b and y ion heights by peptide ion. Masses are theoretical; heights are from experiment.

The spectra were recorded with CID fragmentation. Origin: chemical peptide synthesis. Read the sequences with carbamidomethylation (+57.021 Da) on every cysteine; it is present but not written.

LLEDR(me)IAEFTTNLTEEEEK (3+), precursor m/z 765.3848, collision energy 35
276.155 10 y(2)
321.184 2 b(5)++
332.145 3 y(5)++
356.218 3 b(3)
377.727 1 b(6)++
382.669 2 y(6)++
405.198 21 y(3)
413.245 4 b(7)++
471.245 13 b(4)
477.766 15 b(8)++
496.233 9 y(8)++
534.241 64 y(4)
546.756 24 y(9)++
551.301 38 b(9)++
597.280 19 y(10)++
601.824 83 b(10)++
641.362 15 b(5)
652.348 26 b(11)++
663.283 92 y(5)
670.814 23 y(11)++
709.370 76 b(12)++
735.336 32 y(12)++
754.446 97 b(6)
770.854 2 y(13)++
816.436 30 b(14)++
825.483 29 b(7)
827.396 9 y(14)++
877.415 77 y(7)
880.957 48 b(15)++
912.455 10 y(15)++
945.478 43 b(16)++
954.525 53 b(8)
969.968 5 y(16)++
991.458 100 y(8)
1010.000 48 b(17)++
1034.490 27 y(17)++
1074.521 95 b(18)++
1092.505 69 y(9)
1101.594 34 b(9)
1193.553 24 y(10)
1202.642 23 b(10)
1303.689 8 b(11)
1340.622 6 y(11)
1417.732 5 b(12)
1469.664 2 y(12)
1530.816 2 b(13)

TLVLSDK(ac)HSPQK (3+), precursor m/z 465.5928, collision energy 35
215.139 11 b(2)
314.207 3 b(3)
383.714 2 y(6)++
459.256 2 y(4)
484.743 4 y(8)++
541.285 18 y(9)++
590.820 100 y(10)++
647.362 1 y(11)++

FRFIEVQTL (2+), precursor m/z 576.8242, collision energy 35
233.150 27 y(2)
304.177 3 b(2)
361.208 16 y(3)
451.245 1 b(3)
460.277 15 y(4)
503.290 2 y(8)++
511.277 100 b(8)++
564.329 16 b(4)
589.319 5 y(5)
693.372 23 b(5)
792.440 45 b(6)
849.472 4 y(7)
920.499 64 b(7)
1021.547 7 b(8)

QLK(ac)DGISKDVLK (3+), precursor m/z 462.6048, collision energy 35
147.113 2 y(1)
242.150 1 b(2)
345.213 6 y(6)++
359.265 6 y(3)
430.266 36 y(8)++
456.761 100 b(8)++
474.292 2 y(4)
487.779 41 y(9)++
527.282 1 b(4)
572.832 19 y(10)++
602.387 2 y(5)
620.351 3 b(11)++
629.374 1 y(11)++
689.419 5 y(6)

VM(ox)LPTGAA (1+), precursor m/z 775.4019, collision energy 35
360.195 2 b(3)
416.214 58 y(5)
529.298 41 y(6)
558.296 5 b(5)
615.317 14 b(6)
676.333 2 y(7)
686.354 100 b(7)

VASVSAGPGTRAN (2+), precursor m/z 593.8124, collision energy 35
204.098 2 y(2)
258.145 4 b(3)
308.164 2 y(6)++
357.213 7 b(4)
360.199 10 y(3)
415.709 4 y(9)++
444.245 3 b(5)
461.247 4 y(4)
492.267 7 b(11)++
508.760 31 y(11)++
515.282 25 b(6)
518.268 3 y(5)
527.786 38 b(12)++
544.278 13 y(12)++
572.304 20 b(7)
615.321 67 y(6)
672.342 100 y(7)
726.378 3 b(9)
743.379 39 y(8)
827.426 6 b(10)
830.411 64 y(9)
929.480 6 y(10)
983.527 9 b(11)
1016.512 10 y(11)
1054.564 11 b(12)

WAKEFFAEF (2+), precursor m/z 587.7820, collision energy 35
166.086 3 y(1)
258.124 10 b(2)
295.129 13 y(2)
366.166 13 y(3)
386.219 13 b(3)
405.203 7 b(6)++
440.721 11 b(7)++
459.224 7 y(7)++
494.742 14 y(8)++
505.243 100 b(8)++
513.234 43 y(4)
515.261 17 b(4)
660.303 9 y(5)
662.330 20 b(5)
789.345 13 y(6)
809.398 38 b(6)
880.435 59 b(7)
917.440 29 y(7)
988.477 9 y(8)
1009.478 64 b(8)

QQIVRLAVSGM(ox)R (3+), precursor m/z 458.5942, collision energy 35
233.608 2 y(4)++
283.142 3 y(5)++
379.176 4 y(3)
405.253 1 b(7)++
453.253 100 y(8)++
466.208 9 y(4)
502.787 4 y(9)++
559.329 10 y(10)++
565.276 14 y(5)
636.313 1 y(6)